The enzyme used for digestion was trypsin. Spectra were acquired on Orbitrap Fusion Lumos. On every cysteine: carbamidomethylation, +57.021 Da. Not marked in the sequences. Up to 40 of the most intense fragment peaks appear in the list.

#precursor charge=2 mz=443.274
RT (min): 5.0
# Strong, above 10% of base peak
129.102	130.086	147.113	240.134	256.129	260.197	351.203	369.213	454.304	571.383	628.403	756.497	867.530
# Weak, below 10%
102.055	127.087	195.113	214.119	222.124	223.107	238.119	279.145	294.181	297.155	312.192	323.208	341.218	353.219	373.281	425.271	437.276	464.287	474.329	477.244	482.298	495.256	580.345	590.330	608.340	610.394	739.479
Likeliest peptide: EKGPTLLK
P(correct): 0.99
Not ruled out: none
Theoretical neutral mass: 884.5331 Da
Explained intensity: 72%
Backbone bonds with an ion: 7 of 7
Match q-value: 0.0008
Residues the ladder does not order: none
Marked peaks: a1 = 102.055; y1-H2O = 129.102; y1-NH3 = 130.086; y1 = 147.113; internal GPT-H2O = 238.119; b2-H2O = 240.134; internal GPT = 256.129; y2 = 260.197; internal PTL-H2O = 294.181; b3-H2O = 297.155; internal PTL = 312.192; internal GPTL = 369.213; y3 = 373.281; y4 = 474.329; b5-H2O = 495.256; y5 = 571.383; b6-H2O = 608.340; y6-H2O = 610.394; y6 = 628.403; y7 = 756.497